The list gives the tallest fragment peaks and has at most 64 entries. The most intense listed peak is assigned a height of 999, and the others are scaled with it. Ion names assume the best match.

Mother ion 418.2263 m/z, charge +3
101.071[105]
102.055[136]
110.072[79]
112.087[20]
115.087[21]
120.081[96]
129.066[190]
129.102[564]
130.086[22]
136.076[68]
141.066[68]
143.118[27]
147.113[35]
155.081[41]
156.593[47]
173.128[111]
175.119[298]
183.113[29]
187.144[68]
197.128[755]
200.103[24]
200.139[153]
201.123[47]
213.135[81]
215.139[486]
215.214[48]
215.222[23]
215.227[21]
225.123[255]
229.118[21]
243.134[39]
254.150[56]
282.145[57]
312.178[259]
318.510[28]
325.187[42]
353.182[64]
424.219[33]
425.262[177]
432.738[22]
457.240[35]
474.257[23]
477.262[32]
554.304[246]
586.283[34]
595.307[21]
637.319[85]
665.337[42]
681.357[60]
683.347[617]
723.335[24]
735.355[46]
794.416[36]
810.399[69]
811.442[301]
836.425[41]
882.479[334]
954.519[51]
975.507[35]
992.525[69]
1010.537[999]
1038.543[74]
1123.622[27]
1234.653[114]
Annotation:
| m/z | ion |
|---|---|
| 175.119 | y(1) |
| 312.178 | y(2) |
| 156.593 | y(2)^2+ |
| 425.262 | y(3) |
| 213.135 | y(3)^2+ |
| 554.304 | y(4) |
| 683.347 | y(5) |
| 811.442 | y(6) |
| 882.479 | y(7) |
| 477.262 | y(8)^2+ |
| 318.510 | y(8)^3+ |
| 1010.537 | y(9) |
| 1123.622 | y(10) |
| 243.134 | b(2) |
| 665.337 | y(5)-H2O |
| 794.416 | y(6)-NH3 |
| 432.738 | y(7)-H2O^2+ |
| 992.525 | y(9)-H2O |
| 225.123 | b(2)-H2O |
| 282.145 | b(3)-H2O |
| 353.182 | b(4)-H2O |
| 424.219 | b(5)-H2O |
| 681.357 | b(7)-H2O |
| 810.399 | b(8)-H2O |
| 102.055 | a(1) |
| 215.139 | a(2) |
| 101.071 | int GA-CO |
| 129.066 | int GA |
| 200.103 | int GAA |
| 200.139 | int AK |
| 110.072 | Imm-H |
| 112.087 | Imm-R-NH3 |
Likeliest peptide: ELGAAKEELHR (99%)
Elemental formula: C53H89N17O18
Matched intensity: 66%
Bond coverage: 10 of 10
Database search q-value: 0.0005
Residues the ladder does not order: none

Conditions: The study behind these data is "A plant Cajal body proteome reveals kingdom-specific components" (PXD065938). The biological material was derived from Nicotiana benthamiana. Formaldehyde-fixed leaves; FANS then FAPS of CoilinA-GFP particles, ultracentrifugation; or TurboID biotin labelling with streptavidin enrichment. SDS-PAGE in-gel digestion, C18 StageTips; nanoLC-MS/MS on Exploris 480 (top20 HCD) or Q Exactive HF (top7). The sample: material: leaf; extract: streptavidin-enriched biotinylated proteins; treatment: biotin labelling; method: Q Exactive HF, top7; pooled peak list. Digest: trypsin. The software merged each recognised isotope cluster into one peak at charge 1.